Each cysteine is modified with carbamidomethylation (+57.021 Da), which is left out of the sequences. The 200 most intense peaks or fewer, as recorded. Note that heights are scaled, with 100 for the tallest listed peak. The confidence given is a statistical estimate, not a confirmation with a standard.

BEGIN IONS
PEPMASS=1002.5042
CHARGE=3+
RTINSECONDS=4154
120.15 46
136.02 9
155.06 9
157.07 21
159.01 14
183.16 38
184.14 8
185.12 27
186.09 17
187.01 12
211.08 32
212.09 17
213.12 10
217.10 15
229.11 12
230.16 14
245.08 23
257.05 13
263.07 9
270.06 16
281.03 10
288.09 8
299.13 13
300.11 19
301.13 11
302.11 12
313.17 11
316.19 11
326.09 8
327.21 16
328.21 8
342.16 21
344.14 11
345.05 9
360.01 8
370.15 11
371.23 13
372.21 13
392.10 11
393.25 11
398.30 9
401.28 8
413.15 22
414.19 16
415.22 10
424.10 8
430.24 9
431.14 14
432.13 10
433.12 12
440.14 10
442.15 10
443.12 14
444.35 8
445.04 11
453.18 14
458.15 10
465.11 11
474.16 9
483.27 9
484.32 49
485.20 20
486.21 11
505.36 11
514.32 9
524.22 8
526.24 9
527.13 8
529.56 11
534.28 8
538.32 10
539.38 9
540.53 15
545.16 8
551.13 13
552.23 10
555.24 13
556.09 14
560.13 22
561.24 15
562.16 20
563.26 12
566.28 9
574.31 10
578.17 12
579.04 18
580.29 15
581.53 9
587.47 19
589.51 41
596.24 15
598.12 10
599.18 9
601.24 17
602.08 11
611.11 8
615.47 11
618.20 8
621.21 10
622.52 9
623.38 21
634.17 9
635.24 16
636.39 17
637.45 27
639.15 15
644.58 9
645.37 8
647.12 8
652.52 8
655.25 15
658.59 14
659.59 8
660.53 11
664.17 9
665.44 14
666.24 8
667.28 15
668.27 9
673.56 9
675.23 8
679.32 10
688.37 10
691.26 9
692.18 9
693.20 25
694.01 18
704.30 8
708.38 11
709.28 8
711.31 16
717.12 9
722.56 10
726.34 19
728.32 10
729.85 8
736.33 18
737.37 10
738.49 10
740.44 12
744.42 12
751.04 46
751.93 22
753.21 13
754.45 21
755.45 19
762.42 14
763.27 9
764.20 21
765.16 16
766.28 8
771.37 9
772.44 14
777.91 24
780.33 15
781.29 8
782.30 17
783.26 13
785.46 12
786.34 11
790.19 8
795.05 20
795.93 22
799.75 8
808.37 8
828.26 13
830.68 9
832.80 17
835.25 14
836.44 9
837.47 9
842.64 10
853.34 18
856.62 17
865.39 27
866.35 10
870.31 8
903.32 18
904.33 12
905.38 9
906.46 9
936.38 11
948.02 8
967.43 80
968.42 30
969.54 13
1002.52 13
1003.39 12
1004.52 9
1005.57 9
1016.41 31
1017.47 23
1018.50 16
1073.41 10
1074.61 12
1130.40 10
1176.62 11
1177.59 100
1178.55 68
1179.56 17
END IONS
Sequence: FDFENHLIGGAAIDATGVPLPDEALEASK[Label:13C(6)15N(2)], very strong, 99%
Modifications: a heavy SILAC label on K29 | Calculated monoisotopic mass: 3004.4909 Da | Precursor mass error: -0.1 ppm | Matched intensity: 21% | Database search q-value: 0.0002 | Species: Saccharomyces cerevisiae | Observed mass: 3004.491 Da | Order not fixed by the main ion series: F1-D2, F3-H6, A11-D14, A15-V18, P19-L20, D22-A24, A27-S28
Annotation: 120.15 immonium F | 155.06 y(1) | 263.07 b(2) | 313.17 y(3) | 424.10 y(4)-H2O | 442.15 y(4) | 484.32 y(9)^2+ | 555.24 y(5) | 589.51 y(11)^2+ | 751.04 b(14)^2+ | 790.19 b(6) | 870.31 y(8) | 967.43 y(9) | 968.42 y(9) isotope | 1016.41 b(8) | 1017.47 b(8) isotope | 1073.41 b(9) | 1130.40 b(10) | 1177.59 y(11) | 1178.55 y(11) isotope

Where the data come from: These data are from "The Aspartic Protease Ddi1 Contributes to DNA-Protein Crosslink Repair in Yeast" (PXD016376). Source species: Saccharomyces cerevisiae. The study asks whether the conserved aspartic protease Ddi1 helps repair DNA-protein crosslinks in budding yeast. Chromatin from yeast lacking WSS1 and DDI1, complemented with either wild-type DDI1 or the protease-dead ddi1-D220A and treated with hydroxyurea, was compared by SILAC proteomics. Chromatin pellets in 8 M urea, reduced/alkylated, Benzonase plus LysC then trypsin digestion, C18 desalting; 50 cm C18 nano-LC (nLC1000) on Orbitrap Fusion, HCD/EThcD fragmentation, ion-trap MS/MS, SILAC quantification. Sample conditions: material: chromatin fraction. For digestion, trypsin was used. Spectra were recorded on Orbitrap Fusion using HCD fragmentation. Expect fragment mass errors of up to 0.5 m/z.